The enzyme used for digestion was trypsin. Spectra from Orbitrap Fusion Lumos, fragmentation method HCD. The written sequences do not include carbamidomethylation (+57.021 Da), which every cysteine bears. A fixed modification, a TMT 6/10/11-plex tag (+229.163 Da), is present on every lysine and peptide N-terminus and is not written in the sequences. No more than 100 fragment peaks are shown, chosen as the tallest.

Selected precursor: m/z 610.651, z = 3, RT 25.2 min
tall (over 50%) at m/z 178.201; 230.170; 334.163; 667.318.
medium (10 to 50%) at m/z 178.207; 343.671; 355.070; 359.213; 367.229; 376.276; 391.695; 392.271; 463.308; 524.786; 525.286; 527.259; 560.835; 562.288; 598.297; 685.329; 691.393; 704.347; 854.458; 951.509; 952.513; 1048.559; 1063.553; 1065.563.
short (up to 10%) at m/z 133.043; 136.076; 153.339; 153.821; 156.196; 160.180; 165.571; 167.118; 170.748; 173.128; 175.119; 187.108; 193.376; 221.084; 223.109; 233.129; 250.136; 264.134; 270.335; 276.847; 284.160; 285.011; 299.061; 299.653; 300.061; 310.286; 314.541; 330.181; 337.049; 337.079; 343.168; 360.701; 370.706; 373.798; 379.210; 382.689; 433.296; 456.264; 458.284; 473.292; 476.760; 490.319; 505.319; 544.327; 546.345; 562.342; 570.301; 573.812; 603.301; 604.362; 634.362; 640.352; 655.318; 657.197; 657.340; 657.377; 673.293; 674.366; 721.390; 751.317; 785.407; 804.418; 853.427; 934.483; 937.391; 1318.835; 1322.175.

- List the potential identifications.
  HCASPPPYSNNK, near certain

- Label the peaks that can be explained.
  376.276 (y(1)), 490.319 (y(2)), 604.362 (y(3)), 691.393 (y(4)), 854.458 (y(5)), 951.509 (y(6)), 1048.559 (y(7)), 524.786 (y(7)(2+)), 367.229 (b(1)), 527.259 (b(2)), 264.134 (b(2)(2+)), 598.297 (b(3)), 299.653 (b(3)(2+)), 685.329 (b(4)), 343.168 (b(4)(2+)), 391.695 (b(5)(2+)), 473.292 (y(2)-NH3), 674.366 (y(4)-NH3), 934.483 (y(6)-NH3), 667.318 (b(4)-H2O), 334.163 (b(4)-H2O(2+)), 382.689 (b(5)-H2O(2+)), 570.301 (a(3)), 673.293 (internal PPYSNN), 133.043 (immonium C(cam)), 136.076 (immonium Y), 230.170 (intact tag)

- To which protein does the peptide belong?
  Sterol-4-alpha-carboxylate 3-dehydrogenase, decarboxylating (Nsdhl, Q9R1J0), residues 92 to 103.

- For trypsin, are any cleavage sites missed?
  Missed sites: 0.

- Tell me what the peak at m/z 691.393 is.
  Ion: y(4). m/z: 691.393. Corresponds to the last 4 residues (SNNK), charge 1+.

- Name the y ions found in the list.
  y1, y2, y3, y4, y5, y6 and y7.